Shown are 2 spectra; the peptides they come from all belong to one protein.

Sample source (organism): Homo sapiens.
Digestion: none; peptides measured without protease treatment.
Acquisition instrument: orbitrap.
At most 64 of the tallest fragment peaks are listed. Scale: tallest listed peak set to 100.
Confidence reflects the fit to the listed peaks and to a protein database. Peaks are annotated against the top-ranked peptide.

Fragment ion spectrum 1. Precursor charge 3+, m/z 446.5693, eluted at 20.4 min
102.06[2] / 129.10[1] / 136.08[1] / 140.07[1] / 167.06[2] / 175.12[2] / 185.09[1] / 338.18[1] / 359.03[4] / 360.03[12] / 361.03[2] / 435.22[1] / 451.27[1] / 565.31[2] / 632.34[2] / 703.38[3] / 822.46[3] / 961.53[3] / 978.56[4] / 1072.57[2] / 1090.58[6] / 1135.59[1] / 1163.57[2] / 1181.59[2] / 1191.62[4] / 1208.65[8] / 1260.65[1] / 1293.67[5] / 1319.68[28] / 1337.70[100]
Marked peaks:
a1 102.06
imm(Y) 136.08
y1 175.12
y2 338.18
b7-H2O++ 435.22
y3 451.27
y4 565.31
y6 822.46
y7-NH3 961.53
y7 978.56
y8-NH3 1090.58
y9-NH3 1191.62
y9 1208.65
parent 1337.70
Peptide call: ETERTRNLYR
Certainty: 0.99

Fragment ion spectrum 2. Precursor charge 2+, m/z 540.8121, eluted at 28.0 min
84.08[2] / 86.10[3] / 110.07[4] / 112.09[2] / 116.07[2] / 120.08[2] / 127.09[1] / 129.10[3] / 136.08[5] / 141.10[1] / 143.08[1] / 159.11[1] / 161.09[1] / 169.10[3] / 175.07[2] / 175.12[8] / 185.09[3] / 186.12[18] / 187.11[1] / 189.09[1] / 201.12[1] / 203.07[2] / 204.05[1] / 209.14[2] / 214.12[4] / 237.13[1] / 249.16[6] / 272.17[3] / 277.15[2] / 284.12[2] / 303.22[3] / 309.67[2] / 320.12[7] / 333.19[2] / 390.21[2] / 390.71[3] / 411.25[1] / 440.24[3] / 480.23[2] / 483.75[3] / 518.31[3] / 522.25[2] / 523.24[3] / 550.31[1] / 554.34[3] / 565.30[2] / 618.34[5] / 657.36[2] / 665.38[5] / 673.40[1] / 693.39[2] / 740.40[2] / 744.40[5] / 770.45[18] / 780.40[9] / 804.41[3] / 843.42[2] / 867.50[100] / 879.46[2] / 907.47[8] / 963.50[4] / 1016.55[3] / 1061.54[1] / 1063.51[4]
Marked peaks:
imm(K-NH3) 84.08
imm(L/I) 86.10
imm(R-NH3) 112.09
y1 175.12
a2 186.12
b2 214.12
y2 303.22
b4-H2O 390.21
int PPIQE 565.30
y5 673.40
y6 770.45
y7 867.50
Peptide call: NVPPIQEKR
Certainty: 0.95

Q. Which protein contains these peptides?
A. Crooked neck-like protein 1 (CRNKL1, Q9BZJ0).

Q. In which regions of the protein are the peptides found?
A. NVPPIQEKR (520-528), ETERTRNLYR (691-700).

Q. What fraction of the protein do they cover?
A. 19/848 residues (2%).